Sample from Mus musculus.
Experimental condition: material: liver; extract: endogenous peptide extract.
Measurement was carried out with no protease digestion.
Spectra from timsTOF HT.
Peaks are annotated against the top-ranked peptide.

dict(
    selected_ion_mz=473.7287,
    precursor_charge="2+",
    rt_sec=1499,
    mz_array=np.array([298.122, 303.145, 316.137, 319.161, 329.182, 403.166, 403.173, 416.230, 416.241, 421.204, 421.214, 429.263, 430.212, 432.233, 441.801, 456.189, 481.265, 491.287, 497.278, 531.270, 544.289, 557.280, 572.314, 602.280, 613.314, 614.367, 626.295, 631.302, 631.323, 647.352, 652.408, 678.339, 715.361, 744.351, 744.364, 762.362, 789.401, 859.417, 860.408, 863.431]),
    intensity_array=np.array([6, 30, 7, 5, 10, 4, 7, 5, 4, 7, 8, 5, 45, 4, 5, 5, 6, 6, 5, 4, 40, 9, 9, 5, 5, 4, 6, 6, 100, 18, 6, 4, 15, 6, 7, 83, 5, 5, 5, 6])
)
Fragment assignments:
ion	m/z
y2	303.15
y3	416.23
y5	544.29
y6	631.32
y7	762.36
y8	859.42
y8 2+	430.21
b3	316.14
b4	403.17
y6-H2O	613.31
y7-H2O	744.35
y8-H2O 2+	421.20
b3-H2O	298.12
b5-H2O	456.19
b7-H2O	626.30
internal SAGL	329.18
internal PMSAGL	557.28
Suggested sequence: SPMSAGLFH
Match confidence: 99%
PTMs: none
Precursor mass error: +5.3 ppm
Species: Mus musculus
Observed mass: 945.443 Da
Order taken from the database: A5-G6, F8-H9